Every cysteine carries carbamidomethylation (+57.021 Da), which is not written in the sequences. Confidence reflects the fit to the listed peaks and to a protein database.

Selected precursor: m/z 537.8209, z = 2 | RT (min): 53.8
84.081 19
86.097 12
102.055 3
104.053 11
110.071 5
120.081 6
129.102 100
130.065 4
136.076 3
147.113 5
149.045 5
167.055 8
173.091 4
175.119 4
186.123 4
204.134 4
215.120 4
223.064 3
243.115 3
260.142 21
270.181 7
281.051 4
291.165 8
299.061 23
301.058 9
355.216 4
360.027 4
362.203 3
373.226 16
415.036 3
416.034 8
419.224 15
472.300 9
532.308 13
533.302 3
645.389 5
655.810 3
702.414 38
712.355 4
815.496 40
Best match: MKIGIIGASGK
Match probability: 99%
Elemental formula: C47H87N13O13S
Calculated monoisotopic mass: 1073.6267 Da
Precursor mass error: +0.5 ppm
Matched intensity: 73%
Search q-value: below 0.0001
From protein: Oxidoreductase (BATR1942_16265, A0ABM5M227)
Position in protein: 1-11
Organism: Bacillus atrophaeus
Measured neutral mass: 1073.627 Da
Residues whose order the peaks leave open: none
Identified fragments:
- 129.102: y1-H2O
- 815.496: y9
- 702.414: y8
- 260.142: b2
- 84.081: immonium K-NH3
- 373.226: b3
- 419.224: y5
- 532.308: y6
- 86.097: immonium L/I
- 104.053: immonium M
- 472.300: y10++
- 291.165: y3
- 645.389: y7
- 147.113: y1
- 355.216: b3-H2O
- 186.123: y2-H2O
- 204.134: y2
- 243.115: b2-NH3
- 362.203: y4

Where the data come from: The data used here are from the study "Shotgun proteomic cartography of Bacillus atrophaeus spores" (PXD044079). Taxon: Bacillus atrophaeus ATCC 9372. Shotgun proteomics was used to catalogue the proteome of Bacillus atrophaeus spores, a biological indicator used to test decontamination procedures. Four spore protein samples were analysed. Recorded for this sample: strain: ATCC 9372; material: spores; extract: SDS-PAGE single band, trypsin digest. Protease: trypsin. Spectrometer: Q Exactive HF.